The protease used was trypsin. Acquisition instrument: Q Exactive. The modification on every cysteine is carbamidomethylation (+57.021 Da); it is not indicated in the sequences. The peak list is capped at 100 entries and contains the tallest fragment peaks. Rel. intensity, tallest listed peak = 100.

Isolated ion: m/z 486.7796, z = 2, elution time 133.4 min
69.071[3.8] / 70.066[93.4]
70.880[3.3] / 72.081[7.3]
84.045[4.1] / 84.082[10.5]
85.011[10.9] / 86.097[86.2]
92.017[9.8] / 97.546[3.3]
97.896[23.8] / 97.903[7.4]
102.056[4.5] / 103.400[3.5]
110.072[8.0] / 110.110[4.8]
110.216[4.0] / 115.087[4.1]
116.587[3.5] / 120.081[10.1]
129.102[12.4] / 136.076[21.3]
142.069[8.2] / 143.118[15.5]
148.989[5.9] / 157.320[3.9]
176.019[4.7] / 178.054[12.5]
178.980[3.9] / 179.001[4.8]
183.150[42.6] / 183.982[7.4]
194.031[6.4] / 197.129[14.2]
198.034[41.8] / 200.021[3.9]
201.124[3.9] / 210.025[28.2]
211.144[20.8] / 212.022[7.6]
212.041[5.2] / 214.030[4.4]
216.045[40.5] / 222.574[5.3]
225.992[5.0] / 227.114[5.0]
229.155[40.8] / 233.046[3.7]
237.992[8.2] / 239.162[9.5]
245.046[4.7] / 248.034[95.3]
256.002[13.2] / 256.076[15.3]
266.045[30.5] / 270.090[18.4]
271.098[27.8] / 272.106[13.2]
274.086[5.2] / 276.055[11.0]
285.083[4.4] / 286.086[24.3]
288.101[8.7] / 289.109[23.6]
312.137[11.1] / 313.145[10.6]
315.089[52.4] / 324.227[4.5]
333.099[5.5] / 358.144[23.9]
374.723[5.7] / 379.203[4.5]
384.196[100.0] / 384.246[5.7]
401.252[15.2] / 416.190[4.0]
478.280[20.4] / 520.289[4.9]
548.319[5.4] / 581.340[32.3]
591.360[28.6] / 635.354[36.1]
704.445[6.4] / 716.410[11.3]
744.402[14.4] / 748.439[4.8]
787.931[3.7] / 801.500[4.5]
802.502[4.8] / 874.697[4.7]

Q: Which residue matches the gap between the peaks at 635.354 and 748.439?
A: Subtraction gives 113.085, which matches the residue mass of leucine or isoleucine (L/I) (113.084).

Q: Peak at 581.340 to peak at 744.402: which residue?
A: Between the peaks lies a gap of 163.062, matching tyrosine (Y), for which the residue mass is 163.063.

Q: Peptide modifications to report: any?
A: Yes, it carries cyclisation to pyroglutamate on the N-terminus.

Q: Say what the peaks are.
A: 70.066: imm. P, 86.097: imm. L/I, 229.155: y2, 635.354: y5, 581.340: b5, 136.076: imm. Y, 211.144: y2-H2O, 744.402: b6, 197.129: a2, 716.410: a6, 374.723: y6²⁺, 548.319: y4, 520.289: internal-LSRY, 748.439: y6, 84.045: a1

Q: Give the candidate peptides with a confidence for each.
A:
1. (pyro)-QLLSRYPL (99%)

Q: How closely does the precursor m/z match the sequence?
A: Theoretical m/z = 486.7793, thus error = +0.6 ppm.